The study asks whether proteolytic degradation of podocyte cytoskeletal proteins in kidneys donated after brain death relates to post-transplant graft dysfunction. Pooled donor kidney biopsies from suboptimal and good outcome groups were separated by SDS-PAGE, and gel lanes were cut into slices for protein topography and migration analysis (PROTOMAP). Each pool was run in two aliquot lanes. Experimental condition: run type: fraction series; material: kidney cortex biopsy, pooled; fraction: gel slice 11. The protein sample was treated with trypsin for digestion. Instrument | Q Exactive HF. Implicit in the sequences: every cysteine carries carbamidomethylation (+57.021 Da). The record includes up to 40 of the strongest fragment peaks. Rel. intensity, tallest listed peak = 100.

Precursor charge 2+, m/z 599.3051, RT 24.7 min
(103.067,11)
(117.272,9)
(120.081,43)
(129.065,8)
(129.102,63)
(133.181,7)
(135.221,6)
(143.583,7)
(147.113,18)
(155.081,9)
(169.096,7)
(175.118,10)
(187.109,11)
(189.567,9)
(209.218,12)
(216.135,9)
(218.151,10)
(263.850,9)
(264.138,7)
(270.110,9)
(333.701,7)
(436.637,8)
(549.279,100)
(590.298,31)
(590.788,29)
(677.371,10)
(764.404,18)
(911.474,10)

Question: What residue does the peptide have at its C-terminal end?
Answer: Arginine, written R.

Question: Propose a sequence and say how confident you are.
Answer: QGTFSKPGGYR, 0.99

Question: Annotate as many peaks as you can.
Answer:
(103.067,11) ?
(117.272,9) ?
(120.081,43) immonium F
(129.065,8) ?
(129.102,63) ?
(133.181,7) ?
(135.221,6) ?
(143.583,7) ?
(147.113,18) ?
(155.081,9) PG internal
(169.096,7) ?
(175.118,10) y1
(187.109,11) ?
(189.567,9) ?
(209.218,12) ?
(216.135,9) SK internal
(218.151,10) ?
(263.850,9) ?
(264.138,7) ?
(270.110,9) b3-NH3
(333.701,7) ?
(436.637,8) ?
(549.279,100) y5
(590.298,31) prec-H2O++
(590.788,29) prec-NH3++
(677.371,10) y6
(764.404,18) y7
(911.474,10) y8

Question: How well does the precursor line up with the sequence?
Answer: The calculated m/z is 599.3042, so the error is +1.5 ppm.

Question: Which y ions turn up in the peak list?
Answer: y1, y5, y6, y7 and y8.